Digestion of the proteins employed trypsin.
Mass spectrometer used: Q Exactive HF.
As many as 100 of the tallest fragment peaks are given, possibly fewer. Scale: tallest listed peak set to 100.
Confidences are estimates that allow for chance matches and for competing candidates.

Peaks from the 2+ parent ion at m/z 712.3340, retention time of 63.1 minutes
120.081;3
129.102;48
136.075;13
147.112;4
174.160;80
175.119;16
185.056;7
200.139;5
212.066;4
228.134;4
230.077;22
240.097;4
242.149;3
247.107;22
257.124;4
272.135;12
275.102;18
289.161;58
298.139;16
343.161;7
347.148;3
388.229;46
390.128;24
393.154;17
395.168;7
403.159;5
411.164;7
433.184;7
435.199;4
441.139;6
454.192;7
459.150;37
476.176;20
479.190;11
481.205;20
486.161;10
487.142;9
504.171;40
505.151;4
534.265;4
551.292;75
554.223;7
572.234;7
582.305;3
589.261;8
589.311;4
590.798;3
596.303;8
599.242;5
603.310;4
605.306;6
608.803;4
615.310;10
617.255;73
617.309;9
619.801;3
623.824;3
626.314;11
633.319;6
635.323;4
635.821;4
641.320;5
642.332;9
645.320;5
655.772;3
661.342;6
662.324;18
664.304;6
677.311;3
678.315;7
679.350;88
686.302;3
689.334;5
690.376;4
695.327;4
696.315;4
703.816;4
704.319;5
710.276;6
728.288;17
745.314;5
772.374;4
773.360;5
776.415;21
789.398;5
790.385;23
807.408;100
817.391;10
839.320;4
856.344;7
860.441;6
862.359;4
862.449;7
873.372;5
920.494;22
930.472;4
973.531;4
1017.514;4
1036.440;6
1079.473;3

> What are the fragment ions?
y1 = 175.119, y2 = 289.161, y3 = 388.229, y4 = 551.292, y5 = 679.350, y6 = 807.408, y7 = 920.494, b2 = 275.102, b3 = 390.128, b4 = 504.171, b5 = 617.255, b6 = 745.314, b7 = 873.372, b8 = 1036.440, y2-NH3 = 272.135, y4-NH3 = 534.265, y5-NH3 = 662.324, y6-NH3 = 790.385, y8-NH3 = 1017.514, b4-H2O = 486.161, b4-NH3 = 487.142, b5-H2O = 599.242, b6-NH3 = 728.288, b7-NH3 = 856.344, a2 = 247.107, a4 = 476.176, a5 = 589.261, p-NH3++ = 703.816, int. NL-CO = 200.139, int. NL = 228.134, int. DN = 230.077, int. LQ = 242.149, int. QQ = 257.124, int. DNL = 343.161, Y immonium = 136.075, p-NH3++ isotope = 704.319

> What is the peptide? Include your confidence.
(pyro)-QYDNLQQYVNR, 0.99

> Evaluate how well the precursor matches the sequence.
The error is +0.5 ppm relative to the theoretical m/z of 712.3337.

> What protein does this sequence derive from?
Phage major capsid protein (RI555_07500, A0AAW8WFW7, Lactiplantibacillus pentosus), residues 138 to 148.